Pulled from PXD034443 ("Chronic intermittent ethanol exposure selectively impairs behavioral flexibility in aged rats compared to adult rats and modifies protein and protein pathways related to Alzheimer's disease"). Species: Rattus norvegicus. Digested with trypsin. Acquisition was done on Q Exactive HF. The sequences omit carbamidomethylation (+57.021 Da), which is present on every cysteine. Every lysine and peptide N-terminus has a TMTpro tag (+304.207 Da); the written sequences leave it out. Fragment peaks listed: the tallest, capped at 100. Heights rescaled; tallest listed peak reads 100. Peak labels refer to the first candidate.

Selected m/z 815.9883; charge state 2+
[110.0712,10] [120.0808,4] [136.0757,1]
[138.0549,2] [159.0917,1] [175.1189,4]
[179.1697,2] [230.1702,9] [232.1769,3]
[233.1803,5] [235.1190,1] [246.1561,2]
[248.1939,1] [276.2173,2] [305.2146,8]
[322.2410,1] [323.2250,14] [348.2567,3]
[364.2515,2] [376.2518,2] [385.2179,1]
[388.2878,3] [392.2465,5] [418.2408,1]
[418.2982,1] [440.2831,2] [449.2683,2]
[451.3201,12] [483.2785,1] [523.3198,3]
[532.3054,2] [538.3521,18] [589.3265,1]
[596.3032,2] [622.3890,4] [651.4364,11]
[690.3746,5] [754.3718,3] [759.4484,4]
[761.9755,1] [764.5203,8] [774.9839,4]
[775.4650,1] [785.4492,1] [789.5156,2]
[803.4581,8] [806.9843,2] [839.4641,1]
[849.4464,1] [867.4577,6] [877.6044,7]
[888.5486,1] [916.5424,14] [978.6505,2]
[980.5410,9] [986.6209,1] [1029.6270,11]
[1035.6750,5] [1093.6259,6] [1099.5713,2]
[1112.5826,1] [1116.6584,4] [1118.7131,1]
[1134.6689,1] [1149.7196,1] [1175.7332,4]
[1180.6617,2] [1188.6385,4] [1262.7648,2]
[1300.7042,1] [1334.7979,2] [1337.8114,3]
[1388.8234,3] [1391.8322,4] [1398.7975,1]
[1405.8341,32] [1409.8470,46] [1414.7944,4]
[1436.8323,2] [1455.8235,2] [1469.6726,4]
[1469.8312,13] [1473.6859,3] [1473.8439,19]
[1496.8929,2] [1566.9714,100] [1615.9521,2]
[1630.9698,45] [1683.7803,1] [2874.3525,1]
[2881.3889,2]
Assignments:
451.3201 → y1
538.3521 → y2
651.4364 → y3
764.5203 → y4
877.6044 → y5
978.6505 → y6
1035.6750 → y7
392.2465 → b1
449.2683 → b2
596.3032 → b3
754.3718 → b5
867.4577 → b6
980.5410 → b7
1093.6259 → b8
1180.6617 → b9
1118.7131 → y8-CH4SO
1175.7332 → y9-CH4SO
532.3054 → b3-CH4SO
589.3265 → b4-CH4SO
690.3746 → b5-CH4SO
803.4581 → b6-CH4SO
849.4464 → b6-H2O
916.5424 → b7-CH4SO
1029.6270 → b8-CH4SO
1116.6584 → b9-CH4SO
364.2515 → a1
839.4641 → a6
806.9843 → parent-H2O^2
1630.9698 → parent
305.2146 → tag ion
Possible identities:
* SGM(+15.99)GTLLISK - 0.99
Theoretical neutral mass: 1629.9621 Da; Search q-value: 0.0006; Measured neutral mass: 1629.962 Da; Specificity: one end was not made by the enzyme; Order not fixed by the main ion series: none